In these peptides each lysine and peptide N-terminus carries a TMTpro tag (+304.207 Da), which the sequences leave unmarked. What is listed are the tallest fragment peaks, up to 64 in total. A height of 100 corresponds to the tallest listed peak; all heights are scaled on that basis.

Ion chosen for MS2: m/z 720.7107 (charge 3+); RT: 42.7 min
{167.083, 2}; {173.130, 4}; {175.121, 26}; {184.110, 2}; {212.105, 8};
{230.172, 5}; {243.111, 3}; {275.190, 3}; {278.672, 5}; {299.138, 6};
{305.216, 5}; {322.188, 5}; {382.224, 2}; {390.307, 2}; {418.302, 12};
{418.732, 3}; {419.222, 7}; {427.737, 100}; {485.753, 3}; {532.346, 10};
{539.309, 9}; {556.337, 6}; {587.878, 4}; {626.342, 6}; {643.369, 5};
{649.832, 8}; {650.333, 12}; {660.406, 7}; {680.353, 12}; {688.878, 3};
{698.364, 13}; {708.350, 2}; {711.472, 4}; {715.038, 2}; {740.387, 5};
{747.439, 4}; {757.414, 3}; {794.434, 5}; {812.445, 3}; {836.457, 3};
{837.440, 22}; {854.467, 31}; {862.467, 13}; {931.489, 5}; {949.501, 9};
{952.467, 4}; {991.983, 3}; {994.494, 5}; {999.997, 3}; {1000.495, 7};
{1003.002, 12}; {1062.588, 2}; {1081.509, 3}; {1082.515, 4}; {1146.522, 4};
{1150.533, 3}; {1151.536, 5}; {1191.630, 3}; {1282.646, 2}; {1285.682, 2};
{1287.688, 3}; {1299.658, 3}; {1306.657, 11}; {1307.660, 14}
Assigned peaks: 175.121 -> y1 +R; 556.337 -> y5; 278.672 -> y5^2; 643.369 -> y6 +S; 322.188 -> y6^2; 757.414 -> y7 +N; 854.467 -> y8 +P; 427.737 -> y8^2; 649.832 -> y12^2; 418.302 -> b1 +L; 532.346 -> b2 +N; 660.406 -> b3 +Q; 747.439 -> b4 +S; 862.467 -> b5 +D; 949.501 -> b6 +S; 1062.588 -> b7 +I; 1191.630 -> b8 +E; 1306.657 -> b9 +D; 539.309 -> y5-NH3; 626.342 -> y6-NH3; 740.387 -> y7-NH3; 836.457 -> y8-H2O; 837.440 -> y8-NH3; 418.732 -> y8-H2O^2; 419.222 -> y8-NH3^2; 952.467 -> y9-NH3; 1081.509 -> y10-NH3; 931.489 -> b6-H2O; 390.307 -> a1; 715.038 -> precursor-NH3^3; 184.110 -> PN-CO internal; 212.105 -> PN internal; 243.111 -> NQ internal; 299.138 -> PNS internal; 382.224 -> PAGR internal; 305.216 -> cleaved tag; 650.333 -> y12^2 isotope; 1307.660 -> b9 isotope
Possible identities:
1. LNQSDSIEDPNSPAGRR, 0.99
Modified residues: only the fixed ones | Molecular formula: C82[13C]7H147N27[15N]2O33 | Calculated monoisotopic mass: 2159.0892 Da | Mass error: +9.8 ppm | Intensity explained: 76% | Backbone bonds with an ion: 13 of 16 | Source protein: Protein Hook homolog 3 (Hook3, Q8BUK6) | Taxon: Mus musculus | Precursor neutral mass: 2159.110 Da | Stretches of unproven order: P13-R16

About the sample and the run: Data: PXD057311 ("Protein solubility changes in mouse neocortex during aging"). The sample comes from Mus musculus. Sample details: run type: fraction series; material: neocortex; fraction: basic pH fraction 42. Proteolysis: trypsin. Spectra were recorded on Orbitrap Exploris 480 using HCD fragmentation.